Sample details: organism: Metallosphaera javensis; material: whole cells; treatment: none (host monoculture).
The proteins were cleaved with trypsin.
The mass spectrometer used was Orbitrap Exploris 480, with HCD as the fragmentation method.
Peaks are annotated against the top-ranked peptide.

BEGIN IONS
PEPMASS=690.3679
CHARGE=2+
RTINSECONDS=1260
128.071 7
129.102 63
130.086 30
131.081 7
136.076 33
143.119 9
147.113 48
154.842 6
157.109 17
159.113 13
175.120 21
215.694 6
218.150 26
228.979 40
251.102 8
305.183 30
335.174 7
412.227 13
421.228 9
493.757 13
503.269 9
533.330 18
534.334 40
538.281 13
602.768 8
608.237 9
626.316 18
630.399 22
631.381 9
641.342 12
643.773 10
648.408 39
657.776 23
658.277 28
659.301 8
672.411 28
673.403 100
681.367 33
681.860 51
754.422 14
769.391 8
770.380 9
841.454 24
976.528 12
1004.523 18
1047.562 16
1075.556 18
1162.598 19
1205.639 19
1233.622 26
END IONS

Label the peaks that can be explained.
ion	m/z
y1-H2O	129.102
parent-NH3^2	681.860
y1	147.113
parent-H2O^2	681.367
immonium Y	136.076
y3	305.183
y1-NH3	130.086
b12	1233.622
y2	218.150
b8	841.454
b11	1162.598
b9	1004.523
y6	626.316
b10	1075.556
a10	1047.562
b7	754.422
b4	412.227
b10^2	538.281
b9-H2O^2	493.757
a9	976.528
b6	641.342
b8^2	421.228
internal-SY	251.102

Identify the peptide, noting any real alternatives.
#1 RPASTQLSYASAK, near certain, 99%

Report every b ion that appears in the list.
b4, b6, b7, b8, b9, b10, b11 and b12.